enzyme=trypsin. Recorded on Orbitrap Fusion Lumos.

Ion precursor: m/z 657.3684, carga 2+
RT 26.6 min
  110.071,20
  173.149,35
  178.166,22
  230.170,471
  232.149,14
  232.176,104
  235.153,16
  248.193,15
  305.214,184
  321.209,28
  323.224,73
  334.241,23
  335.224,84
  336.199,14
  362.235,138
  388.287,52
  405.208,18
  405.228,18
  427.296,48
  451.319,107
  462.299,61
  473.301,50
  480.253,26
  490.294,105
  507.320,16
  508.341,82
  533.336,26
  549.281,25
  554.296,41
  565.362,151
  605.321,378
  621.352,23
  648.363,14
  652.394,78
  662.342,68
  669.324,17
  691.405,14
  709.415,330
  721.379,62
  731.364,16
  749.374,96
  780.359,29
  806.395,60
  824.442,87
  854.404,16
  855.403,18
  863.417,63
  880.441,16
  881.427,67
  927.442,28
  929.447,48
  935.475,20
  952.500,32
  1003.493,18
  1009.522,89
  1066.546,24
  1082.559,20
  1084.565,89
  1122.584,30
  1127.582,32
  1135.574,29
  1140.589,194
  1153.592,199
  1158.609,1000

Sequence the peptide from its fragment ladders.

The 2+ precursor at m/z 657.3684 corresponds to a neutral mass of 1312.722 Da.

y series, read from the C-terminus, beginning at water plus a proton (19.018):
y1 451.319: +432.301 = K(+304.21)
y2 508.341: +57.022 = G
y3 565.362: +57.021 = G
y4 652.394: +87.032 = S
y5 709.415: +57.021 = G
y6 824.442: +115.027 = D
y7 952.500: +128.058 = Q
MH+ exceeds the last y ion by 361.23, corresponding to G with the terminal +304.21

Beginning at a proton (1.007), read the b ions from the N-terminus:
b1 362.235: +361.228 = G with the terminal +304.21
b2 490.294: +128.059 = Q
b3 605.321: +115.027 = D
b4 662.342: +57.021 = G
b5 749.374: +87.032 = S
b6 806.395: +57.021 = G
b7 863.417: +57.022 = G
Step from the final b ion to the whole peptide (MH+ - H2O): 432.30 = K(+304.21)

So the match is [+304.2071]-GQDGSGGK[+304.2071], and its mass works out to 1312.723 Da.

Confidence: high, 99%
Matched peaks:
y1 451.319
y2 508.341
y3 565.362
y4 652.394
y5 709.415
y6 824.442
y7 952.500
b1 362.235
b2 490.294
b3 605.321
b4 662.342
b5 749.374
b6 806.395
b7 863.417
y5-H2O 691.405
y7-NH3 935.475
b5-H2O 731.364
a1 334.241
a2 462.299
a5 721.379
precursor-H2O^2 648.363
cleaved tag 305.214